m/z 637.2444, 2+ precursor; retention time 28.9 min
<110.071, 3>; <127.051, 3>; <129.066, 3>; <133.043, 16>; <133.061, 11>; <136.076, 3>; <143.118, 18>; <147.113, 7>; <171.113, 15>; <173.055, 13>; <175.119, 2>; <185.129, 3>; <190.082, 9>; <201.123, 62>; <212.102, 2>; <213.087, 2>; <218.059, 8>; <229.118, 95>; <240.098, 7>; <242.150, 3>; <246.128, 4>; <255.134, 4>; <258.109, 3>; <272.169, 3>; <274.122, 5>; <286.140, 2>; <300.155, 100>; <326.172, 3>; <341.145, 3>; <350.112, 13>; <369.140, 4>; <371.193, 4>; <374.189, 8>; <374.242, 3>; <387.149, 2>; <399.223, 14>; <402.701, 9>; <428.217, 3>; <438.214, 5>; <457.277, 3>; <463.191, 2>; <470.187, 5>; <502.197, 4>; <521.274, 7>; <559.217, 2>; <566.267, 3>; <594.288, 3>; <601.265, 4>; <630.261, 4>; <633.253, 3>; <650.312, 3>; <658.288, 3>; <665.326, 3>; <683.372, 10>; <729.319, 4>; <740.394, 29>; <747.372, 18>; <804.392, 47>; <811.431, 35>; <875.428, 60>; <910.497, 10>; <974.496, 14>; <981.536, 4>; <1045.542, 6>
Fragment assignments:
C(cam) immonium 133.04
y1 133.06
Y immonium 136.08
y2-NH3 173.06
y2 190.08
b2-H2O 240.10
b2 258.11
y3 350.11
b3-H2O 369.14
b3 387.15
y4 463.19
b4-H2O 470.19
b5-H2O 633.25
Likeliest peptide: EQETYC[Carbamidomethyl]IC[Carbamidomethyl]GN
Certainty: 90%
PTMs: carbamidomethylation on C6 and carbamidomethylation on C8
Calculated mass: 1272.4751 Da
Intensity explained: 12%
Bond coverage: 6 of 9
Precursor neutral mass: 1272.474 Da
Peptide ends: one end was not made by the enzyme
Order taken from the database: E1-Q2, T4-C6

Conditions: Origin (species): Homo sapiens. The sample: strain: ARPE-19; material: small extracellular vesicles. The protein sample was treated with trypsin for digestion. Instrument: Q Exactive HF.